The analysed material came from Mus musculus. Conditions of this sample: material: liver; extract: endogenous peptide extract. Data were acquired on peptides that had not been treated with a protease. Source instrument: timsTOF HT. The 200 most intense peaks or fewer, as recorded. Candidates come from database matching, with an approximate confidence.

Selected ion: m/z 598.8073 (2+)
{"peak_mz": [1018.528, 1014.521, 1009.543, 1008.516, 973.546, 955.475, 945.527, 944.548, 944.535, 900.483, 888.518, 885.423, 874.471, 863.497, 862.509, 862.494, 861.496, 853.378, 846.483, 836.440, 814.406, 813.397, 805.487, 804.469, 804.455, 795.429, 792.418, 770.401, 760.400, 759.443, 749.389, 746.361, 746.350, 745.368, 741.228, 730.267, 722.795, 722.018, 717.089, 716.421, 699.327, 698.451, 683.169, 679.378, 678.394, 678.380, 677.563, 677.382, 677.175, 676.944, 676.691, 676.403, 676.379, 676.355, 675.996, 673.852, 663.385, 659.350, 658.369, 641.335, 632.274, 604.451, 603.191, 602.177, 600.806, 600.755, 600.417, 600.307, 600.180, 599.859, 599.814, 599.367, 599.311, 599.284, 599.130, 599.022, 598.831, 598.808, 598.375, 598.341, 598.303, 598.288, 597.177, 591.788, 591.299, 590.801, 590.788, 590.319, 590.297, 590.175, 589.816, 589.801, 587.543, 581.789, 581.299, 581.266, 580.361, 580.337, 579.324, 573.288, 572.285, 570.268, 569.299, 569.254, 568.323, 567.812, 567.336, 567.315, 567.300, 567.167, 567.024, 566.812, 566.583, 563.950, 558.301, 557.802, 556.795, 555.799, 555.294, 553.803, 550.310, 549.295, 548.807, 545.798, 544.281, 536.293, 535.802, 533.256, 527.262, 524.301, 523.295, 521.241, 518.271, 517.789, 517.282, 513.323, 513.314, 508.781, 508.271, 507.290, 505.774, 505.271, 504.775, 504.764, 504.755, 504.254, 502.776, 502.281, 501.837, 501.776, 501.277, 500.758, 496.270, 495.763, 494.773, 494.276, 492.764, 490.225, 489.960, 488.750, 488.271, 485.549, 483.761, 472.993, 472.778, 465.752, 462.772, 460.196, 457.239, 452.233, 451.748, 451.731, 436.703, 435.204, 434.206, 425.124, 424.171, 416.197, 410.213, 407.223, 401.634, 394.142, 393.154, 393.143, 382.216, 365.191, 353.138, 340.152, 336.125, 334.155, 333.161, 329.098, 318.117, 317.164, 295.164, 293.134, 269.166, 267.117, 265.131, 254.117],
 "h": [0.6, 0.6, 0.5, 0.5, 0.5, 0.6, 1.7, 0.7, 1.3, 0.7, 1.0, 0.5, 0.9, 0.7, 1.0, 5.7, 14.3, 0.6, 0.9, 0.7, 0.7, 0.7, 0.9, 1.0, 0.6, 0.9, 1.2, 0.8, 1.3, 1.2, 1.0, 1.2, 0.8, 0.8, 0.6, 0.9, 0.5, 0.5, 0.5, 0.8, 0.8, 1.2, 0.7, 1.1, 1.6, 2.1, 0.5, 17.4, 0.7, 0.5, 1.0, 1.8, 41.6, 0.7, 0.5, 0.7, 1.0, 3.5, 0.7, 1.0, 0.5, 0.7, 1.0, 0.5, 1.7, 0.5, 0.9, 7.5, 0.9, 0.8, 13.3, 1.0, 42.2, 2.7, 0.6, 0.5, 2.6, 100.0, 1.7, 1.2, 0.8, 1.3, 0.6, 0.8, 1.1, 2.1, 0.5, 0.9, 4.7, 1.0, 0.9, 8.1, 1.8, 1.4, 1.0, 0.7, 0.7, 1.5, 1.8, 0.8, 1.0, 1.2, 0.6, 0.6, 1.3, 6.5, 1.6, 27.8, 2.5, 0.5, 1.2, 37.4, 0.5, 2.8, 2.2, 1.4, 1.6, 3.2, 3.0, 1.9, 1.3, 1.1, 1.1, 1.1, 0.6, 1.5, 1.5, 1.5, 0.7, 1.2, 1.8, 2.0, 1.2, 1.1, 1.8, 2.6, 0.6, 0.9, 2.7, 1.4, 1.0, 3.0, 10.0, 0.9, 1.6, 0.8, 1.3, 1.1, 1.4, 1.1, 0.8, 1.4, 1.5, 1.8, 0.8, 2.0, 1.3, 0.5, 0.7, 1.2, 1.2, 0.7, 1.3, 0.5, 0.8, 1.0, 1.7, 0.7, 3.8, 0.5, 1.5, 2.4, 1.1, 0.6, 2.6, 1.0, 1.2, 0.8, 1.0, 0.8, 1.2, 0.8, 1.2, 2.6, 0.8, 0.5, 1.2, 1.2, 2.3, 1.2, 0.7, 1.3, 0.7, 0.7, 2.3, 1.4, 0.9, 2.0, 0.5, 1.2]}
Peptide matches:
* STM[+15.9949]GKPQRLY | 0.99
Mods: oxidation on M3
Elemental formula: C51H85N15O16S
Calculated monoisotopic mass: 1195.6019 Da
Error: -1.6 ppm
Share of listed intensity explained: 46%
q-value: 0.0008
Organism: Mus musculus
Neutral mass: 1195.600 Da
Ion assignments:
- y2, 295.16
- b3-H2O, 318.12
- int M[+15.9949]GK, 333.16
- b3, 336.13
- b4, 393.14
- int TM[+15.9949]GK, 434.21
- b8 2+, 451.73
- b8 2+ isotope, 452.23
- b5-CH4SO, 457.24
- y8 2+, 504.76
- b9 2+, 508.27
- b5, 521.24
- y9-CH4SO 2+, 523.30
- y9 2+, 555.29
- y9 2+ isotope, 555.80
- precursor-CH4SO 2+, 566.81
- y4, 579.32
- precursor-H2O 2+, 589.80
- precursor-H2O 2+ isotope, 590.30
- precursor-H2O 2+ 2nd isotope, 590.80
- precursor-H2O 2+ 3rd isotope, 591.30
- precursor 2+, 598.81
- y5-NH3, 659.35
- y5, 676.38
- b7, 746.36
- y6, 804.47
- y7, 861.50
- y7 isotope, 862.49
- y7 2nd isotope, 863.50
- b8-NH3, 885.42
- y8-CH4SO, 944.54
- y8, 1008.52